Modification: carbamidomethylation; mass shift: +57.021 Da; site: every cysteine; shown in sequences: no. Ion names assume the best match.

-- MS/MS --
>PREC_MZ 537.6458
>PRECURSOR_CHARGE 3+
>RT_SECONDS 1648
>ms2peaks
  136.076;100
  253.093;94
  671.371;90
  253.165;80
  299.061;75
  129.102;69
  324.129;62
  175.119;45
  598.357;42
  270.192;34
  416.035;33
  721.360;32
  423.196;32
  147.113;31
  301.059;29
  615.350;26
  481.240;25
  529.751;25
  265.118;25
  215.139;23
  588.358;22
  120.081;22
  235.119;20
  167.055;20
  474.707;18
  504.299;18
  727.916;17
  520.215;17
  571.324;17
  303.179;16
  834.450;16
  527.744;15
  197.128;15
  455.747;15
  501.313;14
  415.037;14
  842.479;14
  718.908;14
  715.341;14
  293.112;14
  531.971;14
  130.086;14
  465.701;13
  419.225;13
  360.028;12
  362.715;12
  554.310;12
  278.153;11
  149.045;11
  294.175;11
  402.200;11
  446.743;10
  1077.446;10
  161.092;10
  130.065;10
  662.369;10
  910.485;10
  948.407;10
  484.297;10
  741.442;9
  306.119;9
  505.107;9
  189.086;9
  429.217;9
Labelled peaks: 175.119 is y1 +R | 588.358 is y5 | 671.371 is y12++ | 270.192 is b2 +IR | 504.299 is b4 +PH | 303.179 is b5++ +T | 910.485 is b8 +FTG | 455.747 is b8++ | 718.908 is b13++ | 484.297 is y4-NH3 | 571.324 is y5-NH3 | 741.442 is y7-NH3 | 842.479 is y8-NH3 | 662.369 is y12-H2O++ | 253.165 is b2-NH3 | 294.175 is b5-H2O++ | 446.743 is b8-H2O++ | 531.971 is prec-NH3+++ | 419.225 is int(FTGL) | 120.081 is immonium F
Match: IRPHTFTGLSGLRR (prob. 90%)
Mods: none; Monoisotopic mass: 1609.9165 Da; Error: -0.6 ppm; Matched intensity: 30%; Bond coverage: 6 of 13; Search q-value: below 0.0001; From protein: Insulin-like growth factor-binding protein complex acid labile subunit (IGFALS, P35858); Position in protein: 401-414; Neutral mass: 1609.916 Da; Order not shown by the fragments: I1-R2, P3-H4, F6-G8, S10-R13

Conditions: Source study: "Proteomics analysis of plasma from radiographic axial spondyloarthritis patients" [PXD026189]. The sample under study is from Homo sapiens. Cleaved with trypsin. Recorded on Q Exactive HF.